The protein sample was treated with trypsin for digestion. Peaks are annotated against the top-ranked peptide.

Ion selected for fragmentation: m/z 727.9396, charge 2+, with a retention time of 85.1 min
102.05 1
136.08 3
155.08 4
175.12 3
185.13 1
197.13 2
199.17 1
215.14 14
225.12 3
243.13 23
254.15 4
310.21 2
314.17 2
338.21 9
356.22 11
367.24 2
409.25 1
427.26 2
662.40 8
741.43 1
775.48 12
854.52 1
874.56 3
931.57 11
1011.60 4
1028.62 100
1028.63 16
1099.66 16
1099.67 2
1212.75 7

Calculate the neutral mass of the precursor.
1453.865 Da, from (m/z − 1.00728) × 2.

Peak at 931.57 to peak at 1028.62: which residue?
Observed 97.05, residue mass 97.05, matched to proline (P).

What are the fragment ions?
175.12 y1 | 662.40 y5 | 775.48 y6 | 931.57 y8 | 1028.62 y9 | 1099.66 y10 | 1212.75 y11 | 243.13 b2 | 356.22 b3 | 427.26 b4 | 1011.60 y9-NH3 | 225.12 b2-H2O | 338.21 b3-H2O | 409.25 b4-H2O | 102.05 a1 | 215.14 a2 | 155.08 internal PG | 254.15 internal PGV | 367.24 internal PGVL

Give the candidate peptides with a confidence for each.
ELLAPGVLFNLIR (prob. 99%)